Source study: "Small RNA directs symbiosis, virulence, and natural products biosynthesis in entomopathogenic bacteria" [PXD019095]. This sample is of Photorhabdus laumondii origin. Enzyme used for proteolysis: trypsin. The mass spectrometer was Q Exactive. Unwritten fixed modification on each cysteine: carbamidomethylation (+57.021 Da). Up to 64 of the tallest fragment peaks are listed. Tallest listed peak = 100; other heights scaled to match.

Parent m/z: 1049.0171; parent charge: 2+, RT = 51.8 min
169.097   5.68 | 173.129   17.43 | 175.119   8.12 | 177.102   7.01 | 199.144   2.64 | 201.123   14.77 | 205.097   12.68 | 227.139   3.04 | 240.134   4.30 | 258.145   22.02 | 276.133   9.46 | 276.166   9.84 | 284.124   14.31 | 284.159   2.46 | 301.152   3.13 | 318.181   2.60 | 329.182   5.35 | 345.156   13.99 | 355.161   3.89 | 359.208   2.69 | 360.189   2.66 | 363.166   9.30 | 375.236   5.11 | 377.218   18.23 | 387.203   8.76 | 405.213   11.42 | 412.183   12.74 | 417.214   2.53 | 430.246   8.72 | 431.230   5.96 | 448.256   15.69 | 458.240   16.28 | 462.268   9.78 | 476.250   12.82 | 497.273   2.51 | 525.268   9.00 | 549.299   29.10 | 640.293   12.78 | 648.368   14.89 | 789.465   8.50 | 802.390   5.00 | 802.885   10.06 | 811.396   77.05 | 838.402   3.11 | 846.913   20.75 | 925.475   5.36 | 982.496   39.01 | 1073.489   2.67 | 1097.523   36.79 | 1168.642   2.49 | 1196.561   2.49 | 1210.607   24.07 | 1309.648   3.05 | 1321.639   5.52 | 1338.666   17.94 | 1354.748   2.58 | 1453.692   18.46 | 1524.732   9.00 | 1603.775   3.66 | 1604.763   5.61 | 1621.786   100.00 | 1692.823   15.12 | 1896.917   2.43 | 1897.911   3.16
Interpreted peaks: internal-AP = 169.097; a2 = 173.129; y1 = 175.119; internal-GF-CO = 177.102; b2 = 201.123; internal-GF = 205.097; b3-H2O = 240.134; b3 = 258.145; internal-GFA = 276.133; y2 = 276.166; internal-PAD = 284.124; internal-IGF = 318.181; internal-APAD = 355.161; y3 = 375.236; a4 = 377.218; b4-H2O = 387.203; b4 = 405.213; internal-PADQ = 412.183; a5 = 448.256; b5-H2O = 458.240; y4 = 462.268; b5 = 476.250; internal-PADQL = 525.268; y5 = 549.299; internal-PADQLD = 640.293; y6 = 648.368; y15-H2O++ = 802.390; y15-NH3++ = 802.885; y15++ = 811.396; y16-NH3++ = 838.402; y16++ = 846.913; y8 = 925.475; y9 = 982.496; y10 = 1097.523; y11 = 1210.607; y12-NH3 = 1321.639; y12 = 1338.666; y13 = 1453.692; y14 = 1524.732; y15-H2O = 1603.775; y15-NH3 = 1604.763; y15 = 1621.786; y16 = 1692.823; y18 = 1896.917; y18 isotope = 1897.911
Match: SIGFAPADQLDGNYVSSVTR, probability 99%
Modified residues: none; Calculated mass: 2096.0174 Da; Precursor error: +1.0 ppm; Intensity explained: 89%; Backbone bonds with an ion: 17 of 19; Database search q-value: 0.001; From protein: Enoyl-[acyl-carrier-protein] reductase [NADH] (fabI, A0A6L9JFZ7); Protein positions: 91-110; Protein's organism: Photorhabdus laumondii; Termini: one end was not made by the enzyme; Residues whose order the peaks leave open: S1-I2, N13-Y14